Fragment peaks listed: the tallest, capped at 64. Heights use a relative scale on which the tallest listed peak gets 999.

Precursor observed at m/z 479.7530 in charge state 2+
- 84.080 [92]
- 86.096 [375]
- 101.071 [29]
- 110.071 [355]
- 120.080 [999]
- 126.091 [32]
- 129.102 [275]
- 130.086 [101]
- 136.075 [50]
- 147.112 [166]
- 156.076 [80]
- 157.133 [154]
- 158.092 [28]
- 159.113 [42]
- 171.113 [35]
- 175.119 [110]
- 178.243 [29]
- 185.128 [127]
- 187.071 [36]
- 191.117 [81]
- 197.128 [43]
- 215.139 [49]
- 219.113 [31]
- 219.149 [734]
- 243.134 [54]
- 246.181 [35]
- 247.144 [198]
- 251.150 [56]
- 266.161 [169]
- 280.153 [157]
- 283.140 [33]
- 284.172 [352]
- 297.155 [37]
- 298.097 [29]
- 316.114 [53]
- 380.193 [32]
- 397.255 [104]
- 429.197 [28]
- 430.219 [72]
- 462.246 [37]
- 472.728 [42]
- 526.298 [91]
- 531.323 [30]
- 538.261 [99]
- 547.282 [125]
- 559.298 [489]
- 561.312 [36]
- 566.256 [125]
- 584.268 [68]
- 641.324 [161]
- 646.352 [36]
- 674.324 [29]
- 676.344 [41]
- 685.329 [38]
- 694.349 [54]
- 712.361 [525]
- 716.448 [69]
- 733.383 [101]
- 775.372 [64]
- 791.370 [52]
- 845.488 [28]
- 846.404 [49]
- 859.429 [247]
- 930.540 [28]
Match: VFADELHK
Chance of being right: 99%
Mods: none
Calculated mass: 957.4920 Da
Intensity explained: 68%
Bonds covered: 7 of 7
Residues whose order the peaks leave open: none
What each peak is:
84.080,imm K-17
86.096,imm L/I
110.071,imm H
120.080,imm F
129.102,y1-18
130.086,y1-17
147.112,y1
187.071,int AD
191.117,int FA-28
215.139,int EL-28
219.113,int FA
219.149,a2
243.134,int EL
247.144,b2
251.150,int LH
266.161,y2-18
284.172,y2
316.114,int ADE
380.193,int ELH
397.255,y3
429.197,int ADEL
430.219,y7^2
526.298,y4
641.324,y5
694.349,y6-18
712.361,y6
859.429,y7

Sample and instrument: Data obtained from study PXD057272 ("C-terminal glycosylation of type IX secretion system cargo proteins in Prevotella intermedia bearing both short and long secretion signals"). Derived from Prevotella intermedia ATCC 25611 = DSM 20706. Proteins were digested with trypsin. Mass spectrometer: Orbitrap Fusion Lumos.